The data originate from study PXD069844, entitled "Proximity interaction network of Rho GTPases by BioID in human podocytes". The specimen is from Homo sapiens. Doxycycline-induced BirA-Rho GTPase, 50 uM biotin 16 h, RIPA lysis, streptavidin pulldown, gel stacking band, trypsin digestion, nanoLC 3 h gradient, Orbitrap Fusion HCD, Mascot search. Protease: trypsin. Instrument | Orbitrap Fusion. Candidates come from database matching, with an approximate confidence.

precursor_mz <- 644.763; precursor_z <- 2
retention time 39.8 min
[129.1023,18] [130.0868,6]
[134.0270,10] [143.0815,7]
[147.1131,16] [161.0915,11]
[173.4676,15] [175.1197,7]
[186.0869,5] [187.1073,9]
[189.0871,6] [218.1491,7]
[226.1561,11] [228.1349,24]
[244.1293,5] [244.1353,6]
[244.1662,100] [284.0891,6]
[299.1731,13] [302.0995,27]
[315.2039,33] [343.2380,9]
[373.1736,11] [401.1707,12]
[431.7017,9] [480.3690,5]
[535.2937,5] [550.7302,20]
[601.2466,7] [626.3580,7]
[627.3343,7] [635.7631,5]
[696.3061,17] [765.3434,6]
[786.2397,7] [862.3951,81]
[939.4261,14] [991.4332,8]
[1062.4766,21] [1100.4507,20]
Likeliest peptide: STC(cm)GK(cm)C(cm)GYPAK [medium]
Peak annotations:
* 129.1023 = y1-H2O
* 130.0868 = y1-NH3
* 147.1131 = y1
* 161.0915 = a2
* 189.0871 = b2
* 218.1491 = y2
* 315.2039 = y3
* 535.2937 = y5
* 550.7302 = y9++
* 601.2466 = y10++
* 635.7631 = prec-H2O++
* 696.3061 = y6
* 939.4261 = y8
* 1100.4507 = y9